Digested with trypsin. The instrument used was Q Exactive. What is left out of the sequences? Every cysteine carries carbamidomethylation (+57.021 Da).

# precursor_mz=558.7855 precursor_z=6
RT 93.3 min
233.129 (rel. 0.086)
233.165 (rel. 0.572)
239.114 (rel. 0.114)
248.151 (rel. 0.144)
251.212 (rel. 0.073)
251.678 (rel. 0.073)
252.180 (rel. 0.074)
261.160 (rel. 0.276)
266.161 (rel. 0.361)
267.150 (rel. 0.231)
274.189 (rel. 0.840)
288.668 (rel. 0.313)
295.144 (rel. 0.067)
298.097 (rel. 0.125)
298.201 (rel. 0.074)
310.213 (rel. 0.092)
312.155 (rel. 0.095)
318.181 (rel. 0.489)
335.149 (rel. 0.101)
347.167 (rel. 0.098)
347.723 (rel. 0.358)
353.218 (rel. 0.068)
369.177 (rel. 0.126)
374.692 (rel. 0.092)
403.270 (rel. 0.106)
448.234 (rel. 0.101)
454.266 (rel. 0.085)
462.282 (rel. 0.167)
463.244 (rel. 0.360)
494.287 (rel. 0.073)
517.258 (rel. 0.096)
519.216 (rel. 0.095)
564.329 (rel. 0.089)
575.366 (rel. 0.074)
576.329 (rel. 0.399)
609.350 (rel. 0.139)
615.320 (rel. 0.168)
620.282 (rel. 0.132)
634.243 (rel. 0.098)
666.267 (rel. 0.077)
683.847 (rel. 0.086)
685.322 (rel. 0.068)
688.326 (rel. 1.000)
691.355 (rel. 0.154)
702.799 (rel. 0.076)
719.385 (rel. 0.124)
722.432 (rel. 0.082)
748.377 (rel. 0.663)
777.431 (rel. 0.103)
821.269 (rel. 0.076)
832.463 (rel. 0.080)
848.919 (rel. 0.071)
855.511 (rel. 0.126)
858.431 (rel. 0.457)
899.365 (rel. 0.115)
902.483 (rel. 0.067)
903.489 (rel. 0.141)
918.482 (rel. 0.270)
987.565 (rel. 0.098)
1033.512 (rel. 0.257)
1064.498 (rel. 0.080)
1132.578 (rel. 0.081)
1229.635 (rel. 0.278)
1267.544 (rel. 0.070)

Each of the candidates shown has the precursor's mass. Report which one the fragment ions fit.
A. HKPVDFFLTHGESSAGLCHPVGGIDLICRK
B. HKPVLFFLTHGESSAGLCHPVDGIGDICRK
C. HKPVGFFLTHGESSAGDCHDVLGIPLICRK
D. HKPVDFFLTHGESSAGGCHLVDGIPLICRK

Answer: B
Matching b and y ions: 6 for A, 19 for B, 5 for C and 6 for D.

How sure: 0.99
Marked peaks: 748.377 = y6, 576.329 = y4, 266.161 = b2, 463.244 = y3, 288.668 = y4^2, 1229.635 = y11, 918.482 = y8, 1033.512 = y9, 615.320 = y11^2, 462.282 = b4, 691.355 = y5, 248.151 = b2-18, 369.177 = internal PVDG, 517.258 = y9^2, 312.155 = internal PVD, 374.692 = y6^2, 310.213 = internal PVL, 683.847 = y12^2, 722.432 = b6, 1132.578 = y10, 1064.498 = y20^2, 575.366 = b5, 848.919 = y15^2, 902.483 = b17-18^2